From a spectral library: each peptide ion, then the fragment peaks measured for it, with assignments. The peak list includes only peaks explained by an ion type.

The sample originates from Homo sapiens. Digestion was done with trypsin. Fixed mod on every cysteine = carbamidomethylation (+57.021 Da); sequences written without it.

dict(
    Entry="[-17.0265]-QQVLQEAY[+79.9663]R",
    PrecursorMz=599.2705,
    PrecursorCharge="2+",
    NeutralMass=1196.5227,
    masses=[240.101, 311.174, 339.169, 489.191, 550.288, 618.223, 709.353, 728.273, 729.266, 746.287, 859.368, 958.432],
    heights=[16, 5, 78, 48, 11, 73, 28, 23, 82, 100, 39, 5],
    ion=["b2", "a3", "b3", "y3", "parent-98^2", "y4", "b6", "y5-18", "y5-17", "y5", "y6", "y7"]
)
Estimated confidence: 99%